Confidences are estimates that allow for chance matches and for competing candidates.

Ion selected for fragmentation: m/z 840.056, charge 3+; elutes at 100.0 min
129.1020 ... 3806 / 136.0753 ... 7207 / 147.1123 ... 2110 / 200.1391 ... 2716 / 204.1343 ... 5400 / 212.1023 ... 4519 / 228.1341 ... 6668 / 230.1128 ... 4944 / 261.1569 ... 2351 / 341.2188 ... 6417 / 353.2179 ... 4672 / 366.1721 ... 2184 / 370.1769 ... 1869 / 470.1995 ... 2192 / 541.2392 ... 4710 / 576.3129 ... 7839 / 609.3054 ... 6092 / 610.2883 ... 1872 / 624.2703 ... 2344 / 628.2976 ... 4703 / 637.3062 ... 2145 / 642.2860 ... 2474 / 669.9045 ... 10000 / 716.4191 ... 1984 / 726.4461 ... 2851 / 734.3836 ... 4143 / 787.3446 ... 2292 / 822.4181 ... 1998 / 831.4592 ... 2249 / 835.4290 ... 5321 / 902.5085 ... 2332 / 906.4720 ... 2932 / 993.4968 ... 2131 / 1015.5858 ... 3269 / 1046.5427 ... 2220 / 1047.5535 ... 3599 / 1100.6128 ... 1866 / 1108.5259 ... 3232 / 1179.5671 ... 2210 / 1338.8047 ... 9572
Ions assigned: 147.1123 -> y1 | 261.1569 -> y2 | 576.3129 -> y5 | 734.3836 -> y7 | 835.4290 -> y8 | 906.4720 -> y9 | 993.4968 -> y10 | 1108.5259 -> y11 | 1179.5671 -> y12 | 470.1995 -> b4 | 541.2392 -> b5 | 642.2860 -> b6 | 129.1020 -> y1-18 | 624.2703 -> b6-18 | 787.3446 -> b7-18 | 212.1023 -> internal ATG-18 | 230.1128 -> internal ATG | 136.0753 -> imm. Y
Possible identities:
1. [-17.0265]-QFPNATYTVNGYADSATGTPAFNK 99%
PTMs: cyclisation to pyroglutamate on the N-terminus
Chemical formula: C113H160N28O38
Theoretical neutral mass: 2517.1448 Da
Stretches of unproven order: Q1-N4, Y7-Y12, G18-T19, P20-F22

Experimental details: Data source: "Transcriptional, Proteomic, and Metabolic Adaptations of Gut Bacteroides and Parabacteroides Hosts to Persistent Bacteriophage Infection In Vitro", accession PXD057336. Proteolysis was carried out with trypsin. MS2 spectra: HCD, acquired on Orbitrap Exploris 480.